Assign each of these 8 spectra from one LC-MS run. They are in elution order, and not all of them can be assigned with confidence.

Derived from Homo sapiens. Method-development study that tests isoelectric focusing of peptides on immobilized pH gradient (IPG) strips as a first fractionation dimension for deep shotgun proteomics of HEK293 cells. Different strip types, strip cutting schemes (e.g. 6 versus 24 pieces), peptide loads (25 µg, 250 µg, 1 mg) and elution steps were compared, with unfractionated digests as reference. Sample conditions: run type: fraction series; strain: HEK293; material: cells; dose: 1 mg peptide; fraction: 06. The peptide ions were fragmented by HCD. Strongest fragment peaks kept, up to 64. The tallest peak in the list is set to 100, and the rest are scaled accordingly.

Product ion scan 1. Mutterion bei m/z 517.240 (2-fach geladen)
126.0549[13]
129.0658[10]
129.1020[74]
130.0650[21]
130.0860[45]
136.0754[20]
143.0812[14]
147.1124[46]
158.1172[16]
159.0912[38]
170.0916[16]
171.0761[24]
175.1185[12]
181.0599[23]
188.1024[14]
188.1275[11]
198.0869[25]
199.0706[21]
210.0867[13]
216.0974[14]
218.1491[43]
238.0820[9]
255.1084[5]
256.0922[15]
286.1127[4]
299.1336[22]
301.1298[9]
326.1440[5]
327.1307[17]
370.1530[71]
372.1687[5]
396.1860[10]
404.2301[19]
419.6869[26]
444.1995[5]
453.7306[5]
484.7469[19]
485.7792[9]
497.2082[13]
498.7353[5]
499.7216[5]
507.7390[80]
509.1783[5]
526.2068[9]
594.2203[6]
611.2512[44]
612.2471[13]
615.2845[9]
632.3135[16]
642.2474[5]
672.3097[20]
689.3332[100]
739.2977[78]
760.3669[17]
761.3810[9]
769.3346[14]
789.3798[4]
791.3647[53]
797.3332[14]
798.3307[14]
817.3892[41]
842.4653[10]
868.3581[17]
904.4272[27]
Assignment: QSGAGNNWAK isolated at M+1
Reliability: 0.90
Elemental formula: C43H65N15O15
Bond coverage: 8 of 9
Observed mass: 1032.465 Da (M+1 peak)
Explained peaks:
689.3332	y6
507.7390	precursor-18(2+)
129.1020	y1-18
147.1124	y1
130.0860	y1-17
611.2512	b7-18
218.1491	y2
817.3892	y8
159.0912	imm(W)
904.4272	y9
198.0869	b2-18
199.0706	b2-17
672.3097	y6-17
404.2301	y3
760.3669	y7
327.1307	b4-17
868.3581	b9-18
632.3135	y5
256.0922	b3-17
216.0974	b2
798.3307	b8-18 iso1
188.1024	a2
797.3332	b8-18
497.2082	b6-18
129.0658	internal-GA
615.2845	y5-17
301.1298	internal-NW
372.1687	internal-NWA
255.1084	b3-18
326.1440	b4-18
444.1995	y9-17(2+)
286.1127	internal-GNN

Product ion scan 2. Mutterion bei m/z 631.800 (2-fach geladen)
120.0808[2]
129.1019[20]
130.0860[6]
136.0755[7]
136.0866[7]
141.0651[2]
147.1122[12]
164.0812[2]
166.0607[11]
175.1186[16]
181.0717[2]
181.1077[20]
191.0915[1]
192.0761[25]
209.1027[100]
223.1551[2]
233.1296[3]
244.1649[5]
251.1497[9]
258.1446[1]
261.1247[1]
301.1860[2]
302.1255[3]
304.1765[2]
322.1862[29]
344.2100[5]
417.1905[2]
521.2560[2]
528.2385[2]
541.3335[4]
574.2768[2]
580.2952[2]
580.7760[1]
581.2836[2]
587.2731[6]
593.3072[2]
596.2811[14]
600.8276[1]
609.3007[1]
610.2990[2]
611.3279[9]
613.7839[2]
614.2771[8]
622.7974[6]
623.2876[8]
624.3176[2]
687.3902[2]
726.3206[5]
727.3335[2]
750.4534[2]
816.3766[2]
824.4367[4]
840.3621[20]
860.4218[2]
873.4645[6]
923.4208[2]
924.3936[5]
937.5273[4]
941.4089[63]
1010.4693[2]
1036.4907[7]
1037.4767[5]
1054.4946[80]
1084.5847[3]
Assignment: AHLTNQ[Deamidated]YMQR
Reliability: 0.75
Competing matches: AHLTNQYMQ[Deamidated]R (0.25)
Observed mass: 1261.585 Da
Explained peaks, taking the likeliest candidate:
209.1027	b2
1054.4946	y8
941.4089	y7
322.1862	b3
181.1077	a2
840.3621	y6
175.1186	y1
596.2811	y9(2+)
251.1497	internal-HL
623.2876	precursor-17(2+)
1036.4907	y8-18
136.0755	imm(Y)
622.7974	precursor-18(2+)
587.2731	y9-18(2+)
1037.4767	y8-17
726.3206	y5
304.1765	b3-18
417.1905	y3-17
223.1551	internal-HL-28
191.0915	b2-18

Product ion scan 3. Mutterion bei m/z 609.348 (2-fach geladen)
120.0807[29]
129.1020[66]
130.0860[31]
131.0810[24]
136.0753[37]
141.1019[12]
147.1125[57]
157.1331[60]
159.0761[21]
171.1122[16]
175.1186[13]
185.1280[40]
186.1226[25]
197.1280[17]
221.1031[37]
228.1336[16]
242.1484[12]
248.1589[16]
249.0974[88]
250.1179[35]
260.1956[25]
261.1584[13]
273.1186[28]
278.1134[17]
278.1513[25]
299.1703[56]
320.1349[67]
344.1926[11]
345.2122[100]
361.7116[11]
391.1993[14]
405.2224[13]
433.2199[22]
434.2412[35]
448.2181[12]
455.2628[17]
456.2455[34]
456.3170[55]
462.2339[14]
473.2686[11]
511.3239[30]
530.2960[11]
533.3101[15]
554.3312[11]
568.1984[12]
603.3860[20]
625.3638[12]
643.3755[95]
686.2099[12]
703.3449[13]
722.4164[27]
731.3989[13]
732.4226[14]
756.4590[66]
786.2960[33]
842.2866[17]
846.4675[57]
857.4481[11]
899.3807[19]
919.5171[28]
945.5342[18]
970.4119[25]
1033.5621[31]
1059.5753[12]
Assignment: ALNYLGIQPTK
Reliability: 0.99
Elemental formula: C56H92N14O16
Bond coverage: 8 of 10
From protein: Syntaxin-binding protein 4 (STXBP4, Q6ZWJ1)
Taxon: Homo sapiens
Observed mass: 1216.681 Da
Explained peaks:
345.2122	y3
643.3755	y6
756.4590	y7
129.1020	y1-18
157.1331	a2
147.1125	y1
299.1703	b3
185.1280	b2
136.0753	imm(Y)
434.2412	a4
456.2455	y4-17
130.0860	y1-17
1033.5621	y9
919.5171	y8
455.2628	y4-18
248.1589	y2
391.1993	internal-LNY
462.2339	b4
625.3638	y6-18
448.2181	internal-NYLG
473.2686	y4

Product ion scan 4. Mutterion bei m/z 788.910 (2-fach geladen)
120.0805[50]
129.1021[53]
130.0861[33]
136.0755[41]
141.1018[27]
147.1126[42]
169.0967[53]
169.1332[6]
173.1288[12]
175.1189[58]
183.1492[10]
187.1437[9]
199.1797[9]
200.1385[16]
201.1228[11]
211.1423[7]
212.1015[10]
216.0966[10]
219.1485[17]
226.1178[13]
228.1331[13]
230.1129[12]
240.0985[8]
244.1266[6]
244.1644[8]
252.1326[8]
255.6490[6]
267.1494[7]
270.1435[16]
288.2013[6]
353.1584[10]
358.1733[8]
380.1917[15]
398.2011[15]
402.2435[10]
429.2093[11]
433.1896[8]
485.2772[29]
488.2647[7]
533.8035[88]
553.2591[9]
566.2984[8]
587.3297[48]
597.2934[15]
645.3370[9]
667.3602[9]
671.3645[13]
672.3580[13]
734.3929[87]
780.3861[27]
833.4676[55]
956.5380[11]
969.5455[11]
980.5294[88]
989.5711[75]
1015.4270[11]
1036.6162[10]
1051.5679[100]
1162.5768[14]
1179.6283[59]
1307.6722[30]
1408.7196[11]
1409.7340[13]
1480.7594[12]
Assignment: PATQQAFVFGQNLR
Reliability: 0.99
Elemental formula: C71H109N21O20
Bond coverage: 11 of 13
From protein: Ran-binding protein 3 (RANBP3, Q9H6Z4)
Taxon: Homo sapiens
Observed mass: 1575.805 Da
Explained peaks:
1051.5679	y9
980.5294	y8
734.3929	y6
1179.6283	y10
175.1189	y1
833.4676	y7
169.0967	b2
120.0805	imm(F)
587.3297	y5
1307.6722	y11
141.1018	a2
270.1435	b3
200.1385	internal-NL-28
380.1917	b4-18
398.2011	b4
597.2934	b6
1409.7340	y12 iso1
228.1331	internal-NL
230.1129	internal-TQ
429.2093	internal-ATQQ
1408.7196	y12
402.2435	y3
212.1015	internal-TQ-18
252.1326	b3-18
358.1733	internal-TQQ
288.2013	y2

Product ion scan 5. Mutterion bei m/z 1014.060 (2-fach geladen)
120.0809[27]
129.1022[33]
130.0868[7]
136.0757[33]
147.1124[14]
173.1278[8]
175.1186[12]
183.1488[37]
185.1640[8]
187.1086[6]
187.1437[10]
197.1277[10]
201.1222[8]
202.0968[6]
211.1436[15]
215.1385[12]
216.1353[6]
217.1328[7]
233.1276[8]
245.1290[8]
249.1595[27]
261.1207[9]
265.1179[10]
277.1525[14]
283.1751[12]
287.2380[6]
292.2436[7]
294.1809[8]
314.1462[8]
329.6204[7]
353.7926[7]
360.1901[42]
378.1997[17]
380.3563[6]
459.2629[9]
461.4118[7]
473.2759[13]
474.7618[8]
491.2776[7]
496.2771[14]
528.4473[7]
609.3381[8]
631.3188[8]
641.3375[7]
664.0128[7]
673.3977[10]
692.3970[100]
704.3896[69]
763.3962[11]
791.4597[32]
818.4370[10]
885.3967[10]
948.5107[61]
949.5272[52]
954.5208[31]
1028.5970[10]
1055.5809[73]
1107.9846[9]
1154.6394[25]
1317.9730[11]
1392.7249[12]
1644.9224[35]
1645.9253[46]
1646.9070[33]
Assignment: [Carbamyl]-PNKLYTLVTYVPVTTFK
Reliability: 0.99
Elemental formula: C97H151N21O26
Bond coverage: 9 of 16
From protein: Large ribosomal subunit protein eL31 (RPL31, P62899)
Taxon: Homo sapiens
Observed mass: 2026.105 Da
Explained peaks:
692.3970	y6
1055.5809	y9
1645.9253	y14 iso1
360.1901	internal-YVP
1644.9224	y14
136.0757	imm(Y)
129.1022	y1-18
791.4597	y7
954.5208	y8
120.0809	imm(F)
1154.6394	y10
378.1997	y3-17
277.1525	y2-17
496.2771	y4
147.1124	y1
459.2629	internal-YVPV
294.1809	y2
641.3375	b5-18
130.0868	y1-17

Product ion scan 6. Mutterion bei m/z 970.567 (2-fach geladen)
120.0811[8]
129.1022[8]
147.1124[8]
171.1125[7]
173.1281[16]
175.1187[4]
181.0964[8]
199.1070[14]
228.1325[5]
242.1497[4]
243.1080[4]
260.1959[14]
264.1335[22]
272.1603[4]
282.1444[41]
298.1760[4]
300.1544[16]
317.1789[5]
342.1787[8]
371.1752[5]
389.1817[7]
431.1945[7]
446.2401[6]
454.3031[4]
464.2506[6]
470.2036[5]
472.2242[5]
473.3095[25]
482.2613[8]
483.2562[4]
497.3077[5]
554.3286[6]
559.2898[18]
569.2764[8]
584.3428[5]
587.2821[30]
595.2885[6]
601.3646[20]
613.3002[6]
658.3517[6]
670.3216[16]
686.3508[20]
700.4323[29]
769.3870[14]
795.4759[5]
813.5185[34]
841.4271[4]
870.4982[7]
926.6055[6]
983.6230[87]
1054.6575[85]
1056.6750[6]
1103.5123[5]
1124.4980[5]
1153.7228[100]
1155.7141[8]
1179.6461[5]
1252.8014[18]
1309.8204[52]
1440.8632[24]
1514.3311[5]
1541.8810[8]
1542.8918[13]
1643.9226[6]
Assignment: SLPTTMGVVAGILVQNVLK
Reliability: 0.99
Elemental formula: C87H154N22O25S
Bond coverage: 15 of 18
From protein: Ubiquitin-like modifier-activating enzyme 5 (UBA5, Q9GZZ9)
Taxon: Homo sapiens
Observed mass: 1939.119 Da
Explained peaks:
1153.7228	y11
983.6230	y9
1054.6575	y10
1309.8204	y13
282.1444	internal-PTT-18
813.5185	y7
587.2821	internal-PTTMGV
700.4323	y6
473.3095	y4
1440.8632	y14
601.3646	y5
1252.8014	y12
300.1544	internal-PTT
670.3216	b7-18
173.1281	a2
199.1070	internal-PT
769.3870	b8-18
260.1959	y2
342.1787	internal-VQN
181.0964	internal-PT-18
129.1022	y1-18
482.2613	b5-18
147.1124	y1
870.4982	y17(2+)
171.1125	internal-VA
431.1945	internal-PTTM
389.1817	internal-TMGV
613.3002	b6-18
926.6055	y8
584.3428	y5-17
228.1325	internal-VQ
243.1080	internal-QN
242.1497	internal-AGI
298.1760	b3
454.3031	internal-ILVQ

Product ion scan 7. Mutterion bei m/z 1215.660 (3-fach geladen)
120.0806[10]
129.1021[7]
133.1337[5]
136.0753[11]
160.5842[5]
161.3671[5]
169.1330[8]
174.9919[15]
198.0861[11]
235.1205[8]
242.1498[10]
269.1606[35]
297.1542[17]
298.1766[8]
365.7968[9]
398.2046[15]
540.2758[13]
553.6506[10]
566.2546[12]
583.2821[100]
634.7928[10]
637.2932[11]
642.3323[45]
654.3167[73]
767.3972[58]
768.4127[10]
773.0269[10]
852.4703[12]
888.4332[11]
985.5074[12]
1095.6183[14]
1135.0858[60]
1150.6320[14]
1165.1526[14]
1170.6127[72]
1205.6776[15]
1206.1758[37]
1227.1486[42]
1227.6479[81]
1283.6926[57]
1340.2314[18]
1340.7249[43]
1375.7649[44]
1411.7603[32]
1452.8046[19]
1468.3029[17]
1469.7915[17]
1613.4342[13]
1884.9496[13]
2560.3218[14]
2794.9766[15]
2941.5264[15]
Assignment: [Carbamyl]-ALKGPVTNAAILLAPVSMLSSDFRPSLPLPHFNK
Reliability: 0.90
Elemental formula: C167H270N44O45S
Bond coverage: 10 of 33
From protein: WD repeat-containing protein 18 (WDR18, Q9BV38)
Taxon: Homo sapiens
Observed mass: 3643.958 Da
Explained peaks:
1227.6479	y22(2+) iso1
1135.0858	y20(2+)
1283.6926	y23(2+)
642.3323	y5
1375.7649	y25(2+)
1340.7249	b26(2+)
1227.1486	y22(2+)
1452.8046	y12
1340.2314	y24(2+)
1468.3029	y27(2+)
852.4703	y7
120.0806	imm(F)
298.1766	internal-PVT
129.1021	y1-18

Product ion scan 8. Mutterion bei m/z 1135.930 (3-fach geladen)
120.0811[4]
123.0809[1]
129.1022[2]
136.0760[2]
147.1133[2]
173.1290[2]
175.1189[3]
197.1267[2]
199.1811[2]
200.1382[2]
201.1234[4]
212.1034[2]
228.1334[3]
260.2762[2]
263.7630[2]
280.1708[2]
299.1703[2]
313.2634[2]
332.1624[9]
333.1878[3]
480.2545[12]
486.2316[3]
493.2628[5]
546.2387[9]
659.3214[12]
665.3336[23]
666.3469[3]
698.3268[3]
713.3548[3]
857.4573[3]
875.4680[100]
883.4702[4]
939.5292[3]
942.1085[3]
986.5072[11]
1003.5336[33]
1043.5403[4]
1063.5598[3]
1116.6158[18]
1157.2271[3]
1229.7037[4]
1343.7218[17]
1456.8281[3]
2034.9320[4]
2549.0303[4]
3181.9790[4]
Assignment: SLMMTIINLAQNFVGSNNLNLLQPIGQFGTR isolated at M+1
Reliability: 0.80
Competing matches: something else (0.20)
Observed mass: 3404.768 Da (M+1 peak)
Explained peaks:
875.4680	y8
1003.5336	y9
665.3336	y6
1116.6158	y10
1343.7218	y12
480.2545	y4
659.3214	b6-18
986.5072	y9-17
332.1624	b3
546.2387	b5-18
493.2628	y9-18(2+)
120.0811	imm(F)
1229.7037	y11
201.1234	b2
1456.8281	y13
857.4573	y8-18
175.1189	y1
333.1878	y3
228.1334	internal-IN
299.1703	internal-NLA
173.1290	a2
200.1382	internal-IN-28